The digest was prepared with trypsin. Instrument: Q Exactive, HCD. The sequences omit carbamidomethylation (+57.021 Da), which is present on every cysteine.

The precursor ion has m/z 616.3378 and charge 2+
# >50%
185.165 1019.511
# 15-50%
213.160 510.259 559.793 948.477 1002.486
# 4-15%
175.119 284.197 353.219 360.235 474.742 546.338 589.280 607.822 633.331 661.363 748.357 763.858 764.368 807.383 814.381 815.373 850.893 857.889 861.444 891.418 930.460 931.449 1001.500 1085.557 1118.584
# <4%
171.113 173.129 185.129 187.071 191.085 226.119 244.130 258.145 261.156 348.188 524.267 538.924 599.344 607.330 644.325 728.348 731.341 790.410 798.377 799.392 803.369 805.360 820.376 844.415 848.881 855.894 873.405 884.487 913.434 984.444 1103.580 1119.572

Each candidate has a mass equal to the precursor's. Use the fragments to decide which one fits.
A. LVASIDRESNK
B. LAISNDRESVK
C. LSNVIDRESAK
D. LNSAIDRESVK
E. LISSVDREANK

A, which is LVASIDRESNK. Matched b and y fragment ions: 16 for A, 5 for B, 3 for C, 3 for D and 4 for E.

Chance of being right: 0.99
Ion assignments:
VA internal 171.113
a2 185.165
b2 213.160
y2-17 244.130
VAS internal 258.145
y2 261.156
b3 284.197
y3 348.188
b4-18 353.219
y8^2+ 474.742
y9^2+ 510.259
y10^2+ 559.793
b6 599.344
p-18^2+ 607.330
p-17^2+ 607.822
y5 633.331
y6 748.357
y7-17 844.415
y7 861.444
b8 884.487
y8-18 930.460
y8-17 931.449
y8 948.477
y9-18 1001.500
y9-17 1002.486
y9 1019.511
b10 1085.557
y10 1118.584